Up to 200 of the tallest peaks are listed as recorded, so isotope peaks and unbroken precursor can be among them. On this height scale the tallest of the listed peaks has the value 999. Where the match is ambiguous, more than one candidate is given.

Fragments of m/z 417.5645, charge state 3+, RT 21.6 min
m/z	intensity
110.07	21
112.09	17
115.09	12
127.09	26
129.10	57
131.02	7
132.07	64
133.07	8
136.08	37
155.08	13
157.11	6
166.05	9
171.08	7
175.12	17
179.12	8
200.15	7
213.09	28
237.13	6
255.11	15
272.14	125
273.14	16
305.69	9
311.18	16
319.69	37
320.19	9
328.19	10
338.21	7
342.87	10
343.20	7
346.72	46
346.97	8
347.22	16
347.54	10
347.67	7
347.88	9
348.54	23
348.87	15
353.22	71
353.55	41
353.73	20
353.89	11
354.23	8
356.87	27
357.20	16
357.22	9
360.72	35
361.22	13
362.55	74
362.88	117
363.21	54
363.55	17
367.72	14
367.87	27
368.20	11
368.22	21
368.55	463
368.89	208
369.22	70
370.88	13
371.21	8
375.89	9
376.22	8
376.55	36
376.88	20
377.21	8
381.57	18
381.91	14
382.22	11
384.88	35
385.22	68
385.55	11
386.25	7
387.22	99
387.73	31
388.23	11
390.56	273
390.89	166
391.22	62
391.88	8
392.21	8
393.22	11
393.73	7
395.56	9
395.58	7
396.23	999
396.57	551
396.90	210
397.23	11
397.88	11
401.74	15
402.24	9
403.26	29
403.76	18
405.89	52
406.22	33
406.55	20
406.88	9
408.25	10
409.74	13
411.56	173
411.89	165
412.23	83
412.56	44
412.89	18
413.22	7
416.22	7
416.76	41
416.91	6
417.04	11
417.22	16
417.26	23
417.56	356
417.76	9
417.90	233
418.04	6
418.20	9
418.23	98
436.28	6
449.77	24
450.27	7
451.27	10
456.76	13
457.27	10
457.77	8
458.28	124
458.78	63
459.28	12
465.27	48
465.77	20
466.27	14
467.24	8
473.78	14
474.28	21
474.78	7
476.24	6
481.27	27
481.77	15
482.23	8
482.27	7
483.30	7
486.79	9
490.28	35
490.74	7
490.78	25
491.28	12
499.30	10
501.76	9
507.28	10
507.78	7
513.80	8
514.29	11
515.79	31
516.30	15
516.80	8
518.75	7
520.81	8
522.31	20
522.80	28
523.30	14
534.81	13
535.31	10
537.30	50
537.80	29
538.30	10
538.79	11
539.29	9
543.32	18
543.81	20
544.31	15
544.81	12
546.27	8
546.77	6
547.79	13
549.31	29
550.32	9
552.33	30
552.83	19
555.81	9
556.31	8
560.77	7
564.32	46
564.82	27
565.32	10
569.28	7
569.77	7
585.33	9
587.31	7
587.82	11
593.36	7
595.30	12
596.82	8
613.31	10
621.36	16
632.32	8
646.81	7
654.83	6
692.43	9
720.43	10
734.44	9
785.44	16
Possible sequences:
- RDIPRYKRM(ox) - 0.99
Mods: oxidation on M9; Molecular formula: C53H91N19O14S; Theoretical neutral mass: 1249.6714 Da; Error: +0.2 ppm; Source protein: Plexin-B1 (PLXNB1, O43157); Protein positions: 2040-2048
Fragment assignments: 112.09 (immonium R-NH3) | 136.08 (immonium Y) | 166.05 (y1+) | 255.11 (b2-NH3+) | 272.14 (b2+) | 273.14 (b2+ iso1) | 319.69 (b5++) | 320.19 (b5++ iso1) | 357.22 (a3+) | 385.22 (b3+) | 386.25 (y3-CH4SO+) | 396.23 (precursor-CH4SO+++) | 396.57 (precursor-CH4SO+++ iso1) | 396.90 (precursor-CH4SO+++ iso2) | 397.23 (precursor-CH4SO+++ iso3) | 411.56 (precursor-H2O+++) | 411.89 (precursor-H2O+++ iso1) | 412.23 (precursor-H2O+++ iso2) | 412.56 (precursor-H2O+++ iso3) | 417.56 (precursor+++) | 417.90 (precursor+++ iso1) | 418.23 (precursor+++ iso2) | 456.76 (b7-NH3++) | 458.28 (y7-CH4SO++) | 458.78 (y7-CH4SO++ iso1) | 459.28 (y7-CH4SO++ iso2) | 465.27 (b7++) | 465.77 (b7++ iso1) | 466.27 (b7++ iso2) | 490.28 (y7++) | 490.78 (y7++ iso1) | 491.28 (y7++ iso2) | 515.79 (y8-CH4SO++) | 516.30 (y8-CH4SO++ iso1) | 516.80 (y8-CH4SO++ iso2) | 534.81 (b8-NH3++) | 538.79 (y8-H2O++) | 539.29 (y8-H2O++ iso1) | 543.32 (b8++) | 547.79 (y8++) | 549.31 (y4-CH4SO+) | 550.32 (y4-CH4SO+ iso1) | 595.30 (y4-H2O+) | 613.31 (y4+)

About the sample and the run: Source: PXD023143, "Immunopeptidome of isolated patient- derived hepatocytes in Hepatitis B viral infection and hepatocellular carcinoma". Sampled organism(s): Homo sapiens. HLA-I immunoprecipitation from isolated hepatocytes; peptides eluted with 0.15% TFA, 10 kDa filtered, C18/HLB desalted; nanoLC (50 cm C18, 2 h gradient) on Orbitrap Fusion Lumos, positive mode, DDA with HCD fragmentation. Experimental condition: extract: HLA-I bound peptides (immunoprecipitation). Digestion protocol: none (no protease). Acquisition details: instrument Orbitrap Fusion Lumos, fragmentation HCD.